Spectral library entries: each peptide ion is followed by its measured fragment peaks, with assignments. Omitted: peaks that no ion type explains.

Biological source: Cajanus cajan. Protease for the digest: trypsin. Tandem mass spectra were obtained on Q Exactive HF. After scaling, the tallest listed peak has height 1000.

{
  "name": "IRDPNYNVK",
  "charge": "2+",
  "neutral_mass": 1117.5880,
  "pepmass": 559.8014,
  "data": {"130.086": [360, "y1-NH3"],"136.076": [391, "imm Y"],"147.113": [575, "y1"],"228.171": [32, "y2-H2O"],"246.182": [157, "y2"],"253.166": [151, "b2-NH3"],"270.193": [95, "b2"],"278.114": [68, "NY internal"],"298.662": [62, "b5²⁺"],"343.197": [74, "y3-NH3"],"360.224": [71, "y3"],"371.679": [63, "b6-NH3²⁺"],"380.193": [24, "b6²⁺"],"385.219": [396, "b3"],"428.700": [77, "b7-NH3²⁺"],"489.210": [68, "PNYN internal"],"551.289": [66, "p-NH3²⁺"],"568.321": [28, "a5"],"596.315": [564, "b5"],"731.383": [361, "a6"],"734.386": [154, "y6"],"742.352": [25, "b6-NH3"],"759.380": [511, "b6"],"845.424": [142, "a7"],"849.410": [61, "y7"],"856.397": [91, "b7-NH3"],"873.422": [1000, "b7"],"944.495": [503, "a8"],"972.487": [113, "b8"]}
}
Match probability: 99%

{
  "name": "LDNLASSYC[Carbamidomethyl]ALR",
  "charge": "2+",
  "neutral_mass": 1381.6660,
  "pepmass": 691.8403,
  "data": {"133.043": [22, "imm C(cam)"],"136.076": [46, "imm Y"],"157.134": [124, "LA-CO internal"],"175.119": [163, "y1"],"185.128": [71, "LA internal"],"200.139": [99, "NL-CO internal"],"201.123": [98, "a2"],"211.108": [17, "b2-H2O"],"228.134": [70, "NL internal"],"229.118": [210, "b2"],"230.077": [109, "DN internal"],"288.203": [41, "y2"],"315.166": [17, "a3"],"325.151": [35, "b3-H2O"],"326.134": [22, "b3-NH3"],"343.161": [344, "b3"],"359.240": [36, "y3"],"414.199": [33, "DNLA internal"],"519.271": [62, "y4"],"527.284": [19, "b5"],"682.335": [98, "y5"],"769.365": [210, "y6"],"838.386": [20, "y7-H2O"],"856.398": [824, "y7"],"909.424": [52, "y8-H2O"],"910.411": [17, "y8-NH3"],"927.436": [1000, "y8"],"1040.518": [163, "y9"],"1137.541": [21, "y10-NH3"],"1154.562": [88, "y10"],"1269.588": [85, "y11"]}
}
Match probability: 99%

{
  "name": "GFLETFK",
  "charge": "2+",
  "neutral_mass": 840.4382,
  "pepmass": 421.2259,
  "data": {"130.086": [114, "y1-NH3"],"147.113": [245, "y1"],"177.102": [1000, "a2"],"205.097": [110, "b2"],"213.087": [47, "ET-H2O internal"],"215.139": [91, "LE-CO internal"],"221.128": [105, "TF-CO internal"],"231.098": [15, "ET internal"],"243.133": [202, "LE internal"],"249.123": [46, "TF internal"],"276.170": [48, "y2-H2O"],"294.181": [306, "y2"],"326.171": [113, "LET-H2O internal"],"344.181": [148, "LET internal"],"377.217": [21, "y3-H2O"],"395.228": [315, "y3"],"506.260": [159, "y4-H2O"],"524.271": [252, "y4"],"619.341": [21, "y5-H2O"],"637.355": [504, "y5"]}
}
Match probability: 99%

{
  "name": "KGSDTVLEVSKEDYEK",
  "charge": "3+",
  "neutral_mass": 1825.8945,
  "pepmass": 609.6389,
  "data": {"130.086": [486, "y1-NH3"],"136.076": [225, "imm Y"],"147.113": [627, "y1"],"201.123": [145, "TV internal"],"215.139": [296, "LE-CO internal"],"216.134": [264, "SK internal"],"243.134": [231, "LE internal"],"258.145": [177, "y2-H2O"],"388.183": [153, "b4"],"439.219": [312, "y3"],"444.245": [318, "EVSK internal"],"449.711": [173, "y7²⁺"],"460.204": [208, "SKED internal"],"471.219": [151, "b5-H2O"],"489.231": [150, "b5"],"499.246": [171, "y8²⁺"],"554.247": [186, "y4"],"570.287": [248, "b6-H2O"],"588.299": [690, "b6"],"665.277": [208, "y5-H2O"],"683.288": [434, "y5"],"694.852": [144, "b13²⁺"],"701.386": [415, "b7"],"811.384": [268, "y6"],"813.402": [146, "b8-NH3"],"830.426": [625, "b8"],"898.414": [1000, "y7"],"929.491": [225, "b9"],"997.484": [418, "y8"],"1126.523": [411, "y9"],"1239.610": [389, "y10"]}
}
Match probability: 99%